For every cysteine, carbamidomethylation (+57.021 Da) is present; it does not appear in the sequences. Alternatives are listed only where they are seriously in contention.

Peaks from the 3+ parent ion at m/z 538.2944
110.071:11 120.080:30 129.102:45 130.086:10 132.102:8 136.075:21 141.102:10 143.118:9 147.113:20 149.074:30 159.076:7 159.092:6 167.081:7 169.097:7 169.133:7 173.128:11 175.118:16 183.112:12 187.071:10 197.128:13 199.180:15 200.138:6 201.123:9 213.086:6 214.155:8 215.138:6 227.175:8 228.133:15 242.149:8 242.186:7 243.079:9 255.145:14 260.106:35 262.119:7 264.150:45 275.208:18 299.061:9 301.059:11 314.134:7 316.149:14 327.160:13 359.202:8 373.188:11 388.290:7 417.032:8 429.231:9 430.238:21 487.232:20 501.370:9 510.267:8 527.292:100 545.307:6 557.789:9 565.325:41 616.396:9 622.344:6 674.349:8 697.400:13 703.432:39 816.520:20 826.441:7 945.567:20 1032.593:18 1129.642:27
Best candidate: LLGEFNLEGIPASPR (very high, 99%)
PTMs: none
Chemical formula: C73H117N19O22
Mass error: -0.4 ppm
Matched intensity: 30%
Cleavages seen: 8 of 14
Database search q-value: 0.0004
Fragment annotation:
- immonium F, 120.080
- y1, 175.118
- a2, 199.180
- b2, 227.175
- y2-NH3, 255.145
- y5++, 264.150
- y3, 359.202
- y4, 430.238
- y5-NH3, 510.267
- y5, 527.292
- b6, 674.349
- y7, 697.400
- y8, 826.441

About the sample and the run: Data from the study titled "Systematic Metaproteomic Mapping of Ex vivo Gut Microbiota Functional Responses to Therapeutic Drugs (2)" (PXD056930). The enzyme used for digestion was trypsin. Fragmentation was carried out by HCD, with Orbitrap Exploris 480 as the instrument.